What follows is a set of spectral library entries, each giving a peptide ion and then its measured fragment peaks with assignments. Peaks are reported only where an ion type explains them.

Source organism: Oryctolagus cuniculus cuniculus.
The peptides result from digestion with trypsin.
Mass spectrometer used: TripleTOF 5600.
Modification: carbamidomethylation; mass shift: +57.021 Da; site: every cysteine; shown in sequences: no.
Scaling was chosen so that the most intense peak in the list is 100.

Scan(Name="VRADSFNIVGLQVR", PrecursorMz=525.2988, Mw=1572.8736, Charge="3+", productMz=[572.353, 790.383, 671.420, 529.271, 676.346, 762.386, 120.080, 442.241, 239.150, 648.349, 903.475, 501.280, 299.172, 175.120, 511.260, 402.248, 784.499, 515.327, 425.207, 555.331, 257.161, 385.220, 256.176, 158.094, 310.188, 773.348, 658.341, 659.302, 898.549, 1059.551], I=[100, 96, 54, 37, 30, 25, 24, 22, 19, 18, 14, 13, 13, 13, 12, 10, 9, 7, 7, 7, 6, 5, 5, 4, 4, 4, 3, 3, 2, 1], assignment=["y5", "b7", "y6", "b5", "b6", "a7", "b2-NH3++", "b4", "b2-NH3", "a6", "b8", "a5", "int. GLQ", "y1", "b5-H2O", "y3", "y7", "y4", "b4-NH3", "y5-NH3", "y2-NH3", "y3-NH3", "b2", "y1-NH3", "b3-NH3", "b7-NH3", "b6-H2O", "b6-NH3", "y8", "b10"])
Est. probability: 0.99

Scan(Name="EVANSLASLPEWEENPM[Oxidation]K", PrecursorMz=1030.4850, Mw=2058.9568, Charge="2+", productMz=[1111.509, 1175.502, 391.202, 201.123, 327.203, 542.226, 255.110, 273.120, 671.271, 483.223, 1382.663, 505.249, 1375.630, 441.248, 885.411, 445.176, 315.166, 294.150, 229.120, 300.155, 230.150, 949.417, 282.142, 634.282, 159.092, 501.223, 414.206, 211.109, 1158.499, 386.207, 129.102, 1288.589], I=[100, 77, 48, 38, 34, 29, 25, 21, 21, 20, 19, 18, 17, 16, 16, 12, 12, 12, 11, 11, 11, 10, 10, 10, 9, 8, 8, 7, 7, 7, 7, 6], assignment=["y9-CH4SO", "y9", "y3", "a2", "y3-CH4SO", "int. PEWE", "int. ANS-H2O", "int. ANS", "int. PEWEE", "b5-H2O", "y12-CH4SO", "y4", "y11", "y4-CH4SO", "y7-CH4SO", "int. EWE", "int. NSL", "y2", "b2", "b3", "y2-CH4SO", "y7", "b3-H2O", "y5", "Imm-W", "b5", "b4", "b2-H2O", "y9-NH3", "a4", "y1-H2O", "y10"])
Est. probability: 0.99